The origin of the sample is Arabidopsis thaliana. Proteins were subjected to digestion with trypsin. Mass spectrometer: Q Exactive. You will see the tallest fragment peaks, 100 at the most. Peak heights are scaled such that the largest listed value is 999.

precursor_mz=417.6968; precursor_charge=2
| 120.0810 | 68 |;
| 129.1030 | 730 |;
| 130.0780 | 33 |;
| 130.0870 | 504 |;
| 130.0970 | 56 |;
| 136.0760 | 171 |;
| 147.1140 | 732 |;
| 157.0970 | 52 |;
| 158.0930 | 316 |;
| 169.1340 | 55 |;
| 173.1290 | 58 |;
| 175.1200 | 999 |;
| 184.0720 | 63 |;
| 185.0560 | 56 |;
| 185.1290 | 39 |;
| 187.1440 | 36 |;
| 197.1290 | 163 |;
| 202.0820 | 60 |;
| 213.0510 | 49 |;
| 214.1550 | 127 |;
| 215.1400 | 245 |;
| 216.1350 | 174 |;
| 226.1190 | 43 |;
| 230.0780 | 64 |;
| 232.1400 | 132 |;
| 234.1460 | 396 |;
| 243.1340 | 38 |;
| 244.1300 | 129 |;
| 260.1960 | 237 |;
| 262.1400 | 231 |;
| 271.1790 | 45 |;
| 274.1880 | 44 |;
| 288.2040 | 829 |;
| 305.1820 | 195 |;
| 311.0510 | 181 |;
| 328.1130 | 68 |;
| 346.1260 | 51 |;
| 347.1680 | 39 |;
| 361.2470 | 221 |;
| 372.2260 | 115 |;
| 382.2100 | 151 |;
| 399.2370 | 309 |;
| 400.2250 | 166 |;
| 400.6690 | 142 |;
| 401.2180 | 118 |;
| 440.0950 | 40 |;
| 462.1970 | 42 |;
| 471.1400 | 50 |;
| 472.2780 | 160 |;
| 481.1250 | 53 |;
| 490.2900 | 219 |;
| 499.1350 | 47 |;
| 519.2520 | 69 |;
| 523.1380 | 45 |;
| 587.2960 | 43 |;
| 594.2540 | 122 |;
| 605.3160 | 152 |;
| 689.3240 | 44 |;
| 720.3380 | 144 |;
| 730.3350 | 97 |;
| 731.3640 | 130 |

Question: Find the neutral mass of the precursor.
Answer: Subtract 1.00728 from the m/z and multiply the result by 2: 833.379 Da.

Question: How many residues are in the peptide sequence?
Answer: The peptide is 7 residues long.

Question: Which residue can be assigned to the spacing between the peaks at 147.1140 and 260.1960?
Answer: Between the peaks lies a gap of 113.0820, matching leucine or isoleucine (L/I), for which the residue mass is 113.0841.

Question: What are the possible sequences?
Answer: NDDETLK (prob. 0.99)

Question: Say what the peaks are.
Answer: y1 147.1140; y2 260.1960; y3 361.2470; y4 490.2900; y5 605.3160; y6 720.3380; b2 230.0780; y1-H2O 129.1030; y1-NH3 130.0870; y4-H2O 472.2780; y5-H2O 587.2960; b2-NH3 213.0510; a2 202.0820; int(DET-H2O) 328.1130; int(DET) 346.1260

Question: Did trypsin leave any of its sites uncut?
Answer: None present.

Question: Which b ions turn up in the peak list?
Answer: b2.